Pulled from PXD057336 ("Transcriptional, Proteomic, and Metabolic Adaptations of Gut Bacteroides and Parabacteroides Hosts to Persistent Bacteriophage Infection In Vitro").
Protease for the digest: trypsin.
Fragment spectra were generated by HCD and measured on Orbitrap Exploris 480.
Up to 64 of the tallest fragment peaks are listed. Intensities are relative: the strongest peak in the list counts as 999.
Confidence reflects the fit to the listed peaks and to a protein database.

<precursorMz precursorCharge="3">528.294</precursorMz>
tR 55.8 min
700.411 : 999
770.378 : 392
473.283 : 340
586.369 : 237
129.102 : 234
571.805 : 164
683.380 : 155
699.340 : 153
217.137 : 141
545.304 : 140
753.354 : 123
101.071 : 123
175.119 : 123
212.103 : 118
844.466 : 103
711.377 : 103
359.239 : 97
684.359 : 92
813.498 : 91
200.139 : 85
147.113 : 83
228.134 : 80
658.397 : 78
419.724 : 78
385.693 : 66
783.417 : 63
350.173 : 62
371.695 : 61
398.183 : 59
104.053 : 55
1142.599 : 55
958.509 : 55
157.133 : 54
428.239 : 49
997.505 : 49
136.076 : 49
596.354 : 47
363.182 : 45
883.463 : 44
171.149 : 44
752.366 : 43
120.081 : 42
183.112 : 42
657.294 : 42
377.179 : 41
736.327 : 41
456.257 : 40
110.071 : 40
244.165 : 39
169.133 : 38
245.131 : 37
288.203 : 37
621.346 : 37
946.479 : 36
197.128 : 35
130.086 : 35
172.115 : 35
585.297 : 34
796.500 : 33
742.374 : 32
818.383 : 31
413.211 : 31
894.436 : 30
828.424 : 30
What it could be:
  LKDNGGNAINLNALR (98%)
Bond coverage: 9 of 14 | Observed mass: 1581.860 Da
What each peak is: y6 700.41; b8 770.38; y4 473.28; y5 586.37; y6-NH3 683.38; b7 699.34; b8-NH3 753.35; y1 175.12; y3 359.24; y7 813.50; int. IN-CO 200.14; int. IN 228.13; b8 2+ 385.69; b7 2+ 350.17; b10 997.51; b9 883.46; b8-H2O 752.37; b8-NH3 2+ 377.18; y4-NH3 456.26; y2 288.20; b6 585.30; int. NAIN 413.21